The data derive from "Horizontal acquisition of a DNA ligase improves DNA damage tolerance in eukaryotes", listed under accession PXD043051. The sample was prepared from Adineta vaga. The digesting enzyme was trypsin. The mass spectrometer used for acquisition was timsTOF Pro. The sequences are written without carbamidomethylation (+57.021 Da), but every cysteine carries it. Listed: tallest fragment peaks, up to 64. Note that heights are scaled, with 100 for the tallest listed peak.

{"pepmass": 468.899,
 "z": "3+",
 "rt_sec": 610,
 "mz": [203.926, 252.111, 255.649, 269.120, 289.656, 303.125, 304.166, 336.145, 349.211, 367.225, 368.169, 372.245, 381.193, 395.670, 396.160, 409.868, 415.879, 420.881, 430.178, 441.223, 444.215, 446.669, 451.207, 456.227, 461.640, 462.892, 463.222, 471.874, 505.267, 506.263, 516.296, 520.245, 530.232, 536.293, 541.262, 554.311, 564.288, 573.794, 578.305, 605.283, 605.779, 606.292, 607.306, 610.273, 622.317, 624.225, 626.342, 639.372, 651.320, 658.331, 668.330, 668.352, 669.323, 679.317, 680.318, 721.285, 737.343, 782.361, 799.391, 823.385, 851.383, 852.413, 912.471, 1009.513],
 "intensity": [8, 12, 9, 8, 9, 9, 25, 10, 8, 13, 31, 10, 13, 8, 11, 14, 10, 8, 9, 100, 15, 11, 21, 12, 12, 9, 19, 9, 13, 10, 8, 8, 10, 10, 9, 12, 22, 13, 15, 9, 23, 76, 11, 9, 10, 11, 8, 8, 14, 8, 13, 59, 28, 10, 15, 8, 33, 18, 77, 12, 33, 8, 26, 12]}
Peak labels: y2 304.166; y3 441.223; y4 554.311; y5 668.352; y6 799.391; y7 912.471; y8 1009.513; y8 2+ 505.267; y9 2+ 573.794; y10 3+ 420.881; b4 396.160; b6 606.292; b7 737.343; b8 851.383; y4-H2O 536.293; y5-NH3 651.320; y6-NH3 782.361; a4 368.169; a6 578.305; a8 823.385; parent-H2O 3+ 462.892; parent-NH3 3+ 463.222; int(NH) 252.111; int(PIMN) 456.227
Interpretation: GSNHPIMNIHER (likely); else GSNHPIMNLHER (long shot)
The I/L forms fit the peaks equally well.